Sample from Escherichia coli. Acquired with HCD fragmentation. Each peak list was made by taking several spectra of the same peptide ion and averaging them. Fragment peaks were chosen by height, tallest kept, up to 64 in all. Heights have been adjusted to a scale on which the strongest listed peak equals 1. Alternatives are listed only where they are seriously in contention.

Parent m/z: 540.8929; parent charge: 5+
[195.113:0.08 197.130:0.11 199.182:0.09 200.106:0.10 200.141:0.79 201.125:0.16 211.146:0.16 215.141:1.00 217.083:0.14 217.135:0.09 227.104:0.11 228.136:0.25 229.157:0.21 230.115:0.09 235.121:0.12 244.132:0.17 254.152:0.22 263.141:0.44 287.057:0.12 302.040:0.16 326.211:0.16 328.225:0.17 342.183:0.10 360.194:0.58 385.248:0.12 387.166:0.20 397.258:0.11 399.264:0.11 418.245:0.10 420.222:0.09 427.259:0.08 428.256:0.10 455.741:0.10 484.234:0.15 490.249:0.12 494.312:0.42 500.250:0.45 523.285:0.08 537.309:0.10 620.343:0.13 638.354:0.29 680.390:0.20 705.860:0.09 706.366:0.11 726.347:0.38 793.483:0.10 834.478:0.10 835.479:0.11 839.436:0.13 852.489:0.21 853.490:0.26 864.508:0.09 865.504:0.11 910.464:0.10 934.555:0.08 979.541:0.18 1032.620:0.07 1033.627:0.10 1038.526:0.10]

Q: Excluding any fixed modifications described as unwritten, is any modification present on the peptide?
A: The answer is no.

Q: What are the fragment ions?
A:
ion	m/z
b3	387.166
y3	397.258
b7^2	420.222
b8^2	455.741
y4	494.312
b4	500.250
y5	680.390
b6	726.347
y6	793.483
b7	839.436
y7	864.508
b8	910.464
y8	979.541
b9	1038.526

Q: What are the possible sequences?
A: DRDIPELAQLQSEILDAIWPHLK 99%

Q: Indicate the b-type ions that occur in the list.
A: b3, b4, b6, b7, b8 and b9.